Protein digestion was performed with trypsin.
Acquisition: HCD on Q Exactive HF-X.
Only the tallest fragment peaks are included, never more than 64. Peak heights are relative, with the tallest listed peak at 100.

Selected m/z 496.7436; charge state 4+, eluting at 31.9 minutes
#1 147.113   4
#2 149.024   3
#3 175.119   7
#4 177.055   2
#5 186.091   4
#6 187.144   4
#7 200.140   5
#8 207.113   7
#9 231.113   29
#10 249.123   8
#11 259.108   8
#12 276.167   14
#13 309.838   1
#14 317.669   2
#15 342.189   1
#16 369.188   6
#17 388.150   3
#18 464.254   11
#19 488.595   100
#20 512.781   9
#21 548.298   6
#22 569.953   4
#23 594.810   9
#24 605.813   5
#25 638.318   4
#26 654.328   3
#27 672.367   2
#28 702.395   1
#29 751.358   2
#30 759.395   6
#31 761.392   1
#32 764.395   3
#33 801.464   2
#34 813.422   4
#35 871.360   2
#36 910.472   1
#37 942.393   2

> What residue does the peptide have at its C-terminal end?
R (arginine).

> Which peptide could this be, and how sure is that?
EFEDPRDAPPPTRAETR
ID confidence: confident
Alternatives: none close

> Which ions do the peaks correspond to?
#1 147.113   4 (unassigned)
#2 149.024   3 (unassigned)
#3 175.119   7 (y(1))
#4 177.055   2 (unassigned)
#5 186.091   4 (unassigned)
#6 187.144   4 (unassigned)
#7 200.140   5 (unassigned)
#8 207.113   7 (unassigned)
#9 231.113   29 (unassigned)
#10 249.123   8 (a(2))
#11 259.108   8 (b(2)-H2O)
#12 276.167   14 (y(2))
#13 309.838   1 (y(8)³⁺)
#14 317.669   2 (unassigned)
#15 342.189   1 (y(9)³⁺)
#16 369.188   6 (DPR internal)
#17 388.150   3 (b(3)-H2O)
#18 464.254   11 (y(8)²⁺)
#19 488.595   100 (y(13)³⁺)
#20 512.781   9 (y(9)²⁺)
#21 548.298   6 (y(10)²⁺)
#22 569.953   4 (y(15)³⁺)
#23 594.810   9 (unassigned)
#24 605.813   5 (y(11)²⁺)
#25 638.318   4 (unassigned)
#26 654.328   3 (unassigned)
#27 672.367   2 (unassigned)
#28 702.395   1 (unassigned)
#29 751.358   2 (unassigned)
#30 759.395   6 (unassigned)
#31 761.392   1 (unassigned)
#32 764.395   3 (unassigned)
#33 801.464   2 (unassigned)
#34 813.422   4 (y(7)-NH3)
#35 871.360   2 (b(7)-H2O)
#36 910.472   1 (y(8)-NH3)
#37 942.393   2 (b(8)-H2O)

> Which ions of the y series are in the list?
y1, y2, y8, y9, y10, y11, y13 and y15.

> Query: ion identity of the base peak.
The identity of the m/z 488.595 peak is y(13)³⁺: the last 13 residues (PRDAPPPTRAETR), charge 3+.